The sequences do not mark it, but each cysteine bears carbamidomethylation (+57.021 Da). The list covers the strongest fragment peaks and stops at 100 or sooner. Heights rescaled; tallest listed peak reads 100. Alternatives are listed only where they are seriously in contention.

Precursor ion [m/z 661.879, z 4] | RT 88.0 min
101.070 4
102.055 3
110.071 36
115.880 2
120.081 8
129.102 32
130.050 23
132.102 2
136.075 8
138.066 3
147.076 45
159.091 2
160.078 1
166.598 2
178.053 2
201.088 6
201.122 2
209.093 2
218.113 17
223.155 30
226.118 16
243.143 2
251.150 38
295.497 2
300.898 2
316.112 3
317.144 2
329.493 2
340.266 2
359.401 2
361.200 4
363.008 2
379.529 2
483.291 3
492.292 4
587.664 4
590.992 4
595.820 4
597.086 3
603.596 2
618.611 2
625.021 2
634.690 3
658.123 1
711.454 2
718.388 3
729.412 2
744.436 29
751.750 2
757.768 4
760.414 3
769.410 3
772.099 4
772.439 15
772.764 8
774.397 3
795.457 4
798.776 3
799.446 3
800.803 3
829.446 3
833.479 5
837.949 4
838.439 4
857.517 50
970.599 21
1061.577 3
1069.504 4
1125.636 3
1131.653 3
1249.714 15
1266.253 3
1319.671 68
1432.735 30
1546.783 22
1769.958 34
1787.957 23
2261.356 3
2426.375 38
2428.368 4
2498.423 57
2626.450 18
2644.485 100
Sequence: HLQLAIRNDEELNKLLGRVTIAQ
Estimated probability: 0.99
PTMs: none; Formula: C115H198N36O35; Calculated mass: 2643.4820 Da; Share of listed intensity explained: 73%; Cleavages seen: 13 of 22; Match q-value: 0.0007; Measured neutral mass: 2643.487 Da; Residues whose order the peaks leave open: H1-L2, Q3-L4, A5-D9, G17-T20
Peak assignments: 101.070 (imm Q); 102.055 (imm E); 110.071 (imm H); 130.050 (y1-NH3); 147.076 (y1); 201.088 (y2-NH3); 201.122 (internal VT); 218.113 (y2); 223.155 (a2); 243.143 (internal NK); 251.150 (b2); 361.200 (b3-H2O); 492.292 (b4); 595.820 (b10^2+); 744.436 (y7); 772.099 (b20^3+); 798.776 (y21^3+); 829.446 (b14-NH3^2+); 833.479 (b22^3+); 837.949 (b14^2+); 857.517 (y8); 970.599 (y9); 1061.577 (b9); 1249.714 (b22^2+); 1319.671 (b11); 1432.735 (b12); 1546.783 (b13); 1769.958 (b15-H2O); 1787.957 (b15); 2498.423 (b22); 2644.485 (parent)

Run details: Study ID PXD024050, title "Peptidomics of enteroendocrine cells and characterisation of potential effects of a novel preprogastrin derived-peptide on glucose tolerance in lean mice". Sample source (organism): Mus musculus. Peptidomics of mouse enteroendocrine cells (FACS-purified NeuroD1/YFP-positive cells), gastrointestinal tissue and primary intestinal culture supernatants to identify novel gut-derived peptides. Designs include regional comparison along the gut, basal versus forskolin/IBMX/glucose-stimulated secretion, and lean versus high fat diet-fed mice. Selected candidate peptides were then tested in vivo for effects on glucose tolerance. These peptides were analyzed without prior protease digestion. The data come from Q Exactive.